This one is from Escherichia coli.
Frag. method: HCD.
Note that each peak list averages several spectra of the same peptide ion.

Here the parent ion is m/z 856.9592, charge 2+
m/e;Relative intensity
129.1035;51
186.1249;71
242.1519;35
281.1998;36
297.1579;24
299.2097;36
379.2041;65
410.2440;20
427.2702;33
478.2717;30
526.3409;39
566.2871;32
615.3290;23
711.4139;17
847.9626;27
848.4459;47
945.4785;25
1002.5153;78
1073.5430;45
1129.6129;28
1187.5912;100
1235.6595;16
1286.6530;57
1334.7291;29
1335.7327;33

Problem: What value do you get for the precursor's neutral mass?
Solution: 1711.904 Da, where the mass equals 2 times (m/z − 1.00728).

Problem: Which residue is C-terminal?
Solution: Lysine (K)

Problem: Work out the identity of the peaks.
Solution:
379.20  y3 +TMK
478.27  y4 +V
615.33  y5 +H
945.48  y9
1002.52  y10 +G
1073.54  y11 +A
1187.59  y12 +N
1286.65  y13 +V
186.12  b2 +GK
299.21  b3 +L
427.27  b4 +Q
526.34  b5 +V
711.41  b7 +NA
1235.66  b13
1334.73  b14 +V
129.10  y1-H2O
281.20  b3-H2O
410.24  b4-NH3
847.96  p-H2O 2+
848.45  p-NH3 2+
242.15  int(LQ)
1335.73  b14 isotope

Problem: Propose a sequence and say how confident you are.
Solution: GKLQVNAGGTATHVTMK (confidence 99%)

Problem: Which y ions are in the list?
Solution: y3, y4, y5, y9, y10, y11, y12 and y13.

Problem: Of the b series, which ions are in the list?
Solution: b2, b3, b4, b5, b7, b13 and b14.